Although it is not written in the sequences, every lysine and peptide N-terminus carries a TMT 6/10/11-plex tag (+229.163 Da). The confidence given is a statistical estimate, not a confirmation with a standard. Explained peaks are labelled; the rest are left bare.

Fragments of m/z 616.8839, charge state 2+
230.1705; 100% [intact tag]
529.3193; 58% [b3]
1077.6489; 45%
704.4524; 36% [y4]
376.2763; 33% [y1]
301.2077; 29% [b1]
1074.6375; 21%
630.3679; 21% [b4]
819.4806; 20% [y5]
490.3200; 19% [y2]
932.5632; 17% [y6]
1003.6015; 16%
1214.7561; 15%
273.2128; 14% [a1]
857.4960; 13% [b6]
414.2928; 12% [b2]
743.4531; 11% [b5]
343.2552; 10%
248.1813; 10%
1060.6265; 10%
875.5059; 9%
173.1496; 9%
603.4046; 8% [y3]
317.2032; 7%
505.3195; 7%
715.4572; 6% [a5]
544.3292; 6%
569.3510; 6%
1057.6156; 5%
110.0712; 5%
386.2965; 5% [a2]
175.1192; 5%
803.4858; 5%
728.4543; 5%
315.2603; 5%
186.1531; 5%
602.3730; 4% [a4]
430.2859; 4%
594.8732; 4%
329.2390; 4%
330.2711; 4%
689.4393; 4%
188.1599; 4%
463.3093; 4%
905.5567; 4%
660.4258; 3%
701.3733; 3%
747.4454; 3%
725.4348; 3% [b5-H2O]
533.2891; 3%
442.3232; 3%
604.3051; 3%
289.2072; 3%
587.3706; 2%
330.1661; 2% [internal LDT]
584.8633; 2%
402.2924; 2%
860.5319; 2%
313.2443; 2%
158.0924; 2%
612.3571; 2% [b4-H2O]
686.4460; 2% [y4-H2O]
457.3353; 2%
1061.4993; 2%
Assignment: ALDTLNK - 99%
Chemical formula: C49[13C]8H99N11[15N]2O16
Error: -0.8 ppm
Bond coverage: 6 of 6
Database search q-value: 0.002
Residues the ladder does not order: none

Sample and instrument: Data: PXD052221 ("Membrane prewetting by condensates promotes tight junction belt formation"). Species of origin: Canis lupus familiaris. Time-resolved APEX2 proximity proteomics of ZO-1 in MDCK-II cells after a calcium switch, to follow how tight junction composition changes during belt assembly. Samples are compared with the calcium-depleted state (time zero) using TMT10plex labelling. Sample conditions: strain: MDCK-II. The digest was prepared with trypsin. MS used: Orbitrap Fusion Lumos.